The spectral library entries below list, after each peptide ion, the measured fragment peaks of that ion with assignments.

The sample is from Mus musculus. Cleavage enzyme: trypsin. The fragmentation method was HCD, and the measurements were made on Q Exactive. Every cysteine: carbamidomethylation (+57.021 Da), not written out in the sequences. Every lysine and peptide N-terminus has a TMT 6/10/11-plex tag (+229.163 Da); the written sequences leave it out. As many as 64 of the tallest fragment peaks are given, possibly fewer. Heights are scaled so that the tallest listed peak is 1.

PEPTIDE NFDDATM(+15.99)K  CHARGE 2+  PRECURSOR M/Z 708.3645
```text
110.07 0.02
114.57 0.02
138.05 0.05
173.15 0.05
175.12 0.03
176.16 0.04
186.15 0.03
188.16 0.03
223.07 0.09
230.17 0.50 <cleaved tag>
236.04 0.02
247.20 0.02
248.18 0.03
273.21 0.07
292.19 0.03
301.24 0.05
316.22 0.08 <a1>
344.21 0.18 <b1>
376.28 0.15 <y1>
389.31 0.05
433.30 0.16
459.31 0.08 <y2-CH4SO>
459.35 0.02
463.29 0.08 <a2>
491.28 0.05 <b2>
517.32 0.03
560.36 0.07 <y3-CH4SO>
578.31 0.03 <a3>
606.31 0.19 <b3>
631.40 0.20 <y4-CH4SO>
649.35 0.02
654.35 0.03
661.62 0.02
667.36 0.04
667.85 0.07
676.37 1.00 <prec-CH4SO++>
693.34 0.13 <a4>
695.40 0.03 <y4>
700.85 0.04
721.33 0.27 <b4>
746.42 0.11 <y5-CH4SO>
792.37 0.08 <b5>
809.40 0.03
861.45 0.06 <y6-CH4SO>
865.42 0.05 <a6>
893.42 0.07 <b6>
976.46 0.04 <b7-CH4SO>
994.47 0.04
1008.52 0.06 <y7-CH4SO>
1030.89 0.02
1031.04 0.02
1031.69 0.02
1031.84 0.02
1033.30 0.02
1033.45 0.02
1034.12 0.02
1034.27 0.02
1037.47 0.03
1122.56 0.05
1176.58 0.03
1179.58 0.03
1193.60 0.09
1194.60 0.14
1196.61 0.14
```
Confidence: 99%

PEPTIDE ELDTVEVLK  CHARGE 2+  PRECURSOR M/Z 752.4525
```text
102.06 0.02 <imm. E>
110.07 0.63
120.08 0.06
136.08 0.28
143.12 0.02
171.08 0.02
173.15 0.03
175.12 0.02
175.16 0.03
186.15 0.02
188.16 0.03
195.09 0.06
201.12 0.03
230.08 0.02
230.17 0.37 <cleaved tag>
247.11 0.05
248.18 0.05
249.16 0.02
265.12 0.07
275.10 0.07
286.10 0.04
293.11 0.06
304.11 0.04
331.22 0.07 <a1>
358.14 0.03
359.21 0.19 <b1>
375.21 0.05
376.27 0.18 <y1>
384.22 0.17
389.21 0.08
398.21 0.71
412.73 0.11
417.72 0.07
426.72 1.00
444.30 0.03 <a2>
460.26 0.03
469.27 0.18
472.30 0.09 <b2>
473.33 0.04
483.27 0.11
489.36 0.08 <y2>
529.32 0.09
546.35 0.02
550.80 0.02
587.32 0.15 <b3>
588.43 0.06 <y3>
630.36 0.09
658.36 0.54
688.37 0.06 <b4>
717.47 0.05 <y4>
743.45 0.02 <prec-H2O++>
767.42 0.05
787.44 0.05 <b5>
795.42 0.06
816.54 0.03 <y5>
852.44 0.10
916.48 0.13 <b6>
917.58 0.06 <y6>
937.53 0.02
1015.55 0.08 <b7>
1128.63 0.02 <b8>
1145.70 0.02 <y8>
1346.77 0.04
1348.78 0.04
```
Confidence: 99%

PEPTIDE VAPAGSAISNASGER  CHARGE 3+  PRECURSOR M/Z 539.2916
```text
102.06 0.06 <imm. E>
110.07 0.21
112.09 0.11 <imm. R-NH3>
113.07 0.06
114.86 0.05
115.09 0.08
116.07 0.08
133.04 0.07
136.08 0.07
141.07 0.06 <internal SA-H2O>
145.06 0.05 <internal GS>
157.13 0.09
158.09 0.17 <y1-NH3>
159.08 0.06 <internal SA>
170.09 0.06
175.12 0.53 <y1>
187.07 0.05 <internal GE>
198.09 0.05
201.12 0.07 <internal IS>
202.08 0.16 <internal SN>
230.17 0.51 <cleaved tag>
246.13 0.34
248.18 0.46
249.17 0.25
273.12 0.09 <internal SNA>
274.12 0.09
284.69 0.08
287.13 0.05 <y2-NH3>
295.14 0.06
301.24 0.10 <a1>
313.20 0.05
329.24 0.31 <b1>
344.16 0.08 <y3-NH3>
347.71 0.13
361.18 0.11 <y3>
369.23 0.13
372.28 0.06 <a2>
376.28 0.22
383.23 0.05
400.28 1.00 <b2>
431.19 0.08 <y4-NH3>
448.21 0.24 <y4>
505.32 0.07
507.33 0.38
519.25 0.18 <y5>
533.95 0.05
568.37 0.27 <b4>
604.39 0.06
616.27 0.07 <y6-NH3>
625.39 0.35 <b5>
633.29 0.23 <y6>
676.83 0.05
684.42 0.11 <a6>
694.41 0.42 <b6-H2O>
702.31 0.06 <y7-H2O>
703.30 0.11 <y7-NH3>
712.42 0.40 <b6>
720.33 0.86 <y7>
755.46 0.15 <a7>
765.44 0.07 <b7-H2O>
783.46 0.39 <b7>
804.46 0.09
833.41 0.21 <y8>
904.45 0.06 <y9>
```
Confidence: 99%

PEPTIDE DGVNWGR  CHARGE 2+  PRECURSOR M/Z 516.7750
```text
100.05 0.06
101.07 0.05
102.06 0.05
110.07 0.31
112.09 0.26 <imm. R-NH3>
113.07 0.06
115.09 0.09
116.07 0.16
120.08 0.07
136.08 0.09
157.11 0.06 <y1-H2O>
158.09 0.46 <y1-NH3>
159.09 0.80 <imm. W>
172.11 0.10
173.15 0.05
175.12 0.96 <y1>
176.16 0.05
186.15 0.07
188.16 0.07
202.08 0.05
204.08 0.05
215.11 0.15 <y2-NH3>
230.17 0.49 <cleaved tag>
232.14 0.10 <y2>
248.18 0.22
262.65 0.05
271.14 0.08 <internal GVN>
273.13 0.13 <internal NW-CO>
273.21 0.14
301.13 0.09 <internal NW>
345.20 0.26 <b1>
376.28 0.14
378.70 0.05
384.17 0.09
401.19 0.12 <y3-NH3>
402.22 0.23 <b2>
416.23 0.07
418.22 0.09 <y3>
473.25 0.05
473.29 0.19 <a3>
501.29 0.37 <b3>
507.77 0.07 <prec-H2O++>
532.26 0.09 <y4>
587.33 0.15 <a4>
615.33 0.86 <b4>
616.31 0.06
617.32 0.11
661.60 0.05
672.35 0.05
675.46 0.04
688.35 1.00 <y6>
729.37 0.11
773.41 0.15 <a5>
801.41 0.11 <b5>
803.38 0.12
857.39 0.05
858.44 0.09 <b6>
860.40 0.05
874.41 0.15
875.41 0.37
877.43 0.27
878.42 0.35
1033.25 0.05
1034.02 0.05
```
Confidence: 99%

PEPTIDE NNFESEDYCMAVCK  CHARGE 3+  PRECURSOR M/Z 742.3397
```text
102.06 0.10 <imm. E>
104.05 0.18 <imm. M>
110.07 0.16
116.02 0.05
118.38 0.04
119.05 0.04
120.08 0.09 <imm. F>
133.04 0.40 <imm. C(cam)>
136.08 0.96 <imm. Y>
143.12 0.08
175.09 0.04 <internal MA-CO>
181.10 0.08
189.09 0.03 <internal ES-CO>
199.07 0.06 <internal ES-H2O>
203.08 0.05 <internal MA>
216.08 0.07
217.08 0.10 <internal ES>
227.07 0.04 <internal ED-H2O>
230.17 0.42 <cleaved tag>
233.09 0.04
245.08 0.05 <internal ED>
248.18 0.07
251.10 0.09
264.08 0.05 <internal CM-CO>
268.66 0.08 <y2++>
292.08 0.06 <internal CM>
314.10 0.03 <internal SED-H2O>
332.11 0.16 <internal SED>
344.21 0.07 <b1>
348.12 0.07
363.11 0.09 <internal CMA>
367.69 0.03
376.27 0.44 <y1>
402.20 0.03
458.25 0.16 <b2>
463.31 0.03
466.72 0.03
524.23 0.06
535.30 0.04
536.31 1.00 <y2>
577.33 0.07 <a3>
605.32 0.19 <b3>
635.37 0.46 <y3>
674.87 0.06
705.41 0.05
706.41 0.32 <y4>
724.41 0.04
734.36 0.44 <b4>
788.93 0.05
803.39 0.06 <b5-H2O>
821.40 0.16 <b5>
837.45 0.16 <y5>
922.44 0.04 <a6>
950.44 0.17 <b6>
997.48 0.06 <y6>
1047.46 0.06 <b7-H2O>
1048.44 0.04 <b7-NH3>
1064.46 0.03
1065.47 0.82 <b7>
1200.54 0.05 <a8>
1228.53 0.20 <b8>
1297.55 0.13
1360.56 0.04 <a9>
1388.56 0.07 <b9>
```
Confidence: 99%